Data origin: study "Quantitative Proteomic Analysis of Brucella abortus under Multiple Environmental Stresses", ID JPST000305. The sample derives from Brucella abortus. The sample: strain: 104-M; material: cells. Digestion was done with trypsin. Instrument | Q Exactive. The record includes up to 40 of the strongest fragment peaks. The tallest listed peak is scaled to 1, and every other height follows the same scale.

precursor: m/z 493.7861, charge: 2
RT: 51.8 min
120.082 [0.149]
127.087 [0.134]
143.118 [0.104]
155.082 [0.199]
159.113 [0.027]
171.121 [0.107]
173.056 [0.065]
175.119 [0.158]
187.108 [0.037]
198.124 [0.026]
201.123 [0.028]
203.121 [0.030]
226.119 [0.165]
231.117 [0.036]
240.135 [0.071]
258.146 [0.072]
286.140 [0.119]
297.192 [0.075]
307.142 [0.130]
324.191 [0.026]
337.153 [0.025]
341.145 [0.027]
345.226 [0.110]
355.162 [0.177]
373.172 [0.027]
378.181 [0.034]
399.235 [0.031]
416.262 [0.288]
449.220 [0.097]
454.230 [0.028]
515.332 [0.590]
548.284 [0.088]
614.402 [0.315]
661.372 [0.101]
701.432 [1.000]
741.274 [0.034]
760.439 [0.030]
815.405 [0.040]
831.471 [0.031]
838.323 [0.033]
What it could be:
1. DGLSVVAGLR (prob. 99%)
PTMs: none; Chemical formula: C42H75N13O14; Monoisotopic mass: 985.5556 Da; Mass error: +2.0 ppm; Intensity explained: 63%; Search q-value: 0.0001; Source protein: DNA-binding response regulator (BruAb1_0631, Q57EC8); Order not shown by the fragments: D1-G2, G8-L9
What each peak is:
159.113  internal SV-CO
173.056  b2
175.119  y1
187.108  internal SV
201.123  internal LS
258.146  a3
286.140  b3
345.226  y3
355.162  b4-H2O
373.172  b4
399.235  y4-NH3
416.262  y4
454.230  b5-H2O
515.332  y5
614.402  y6
701.432  y7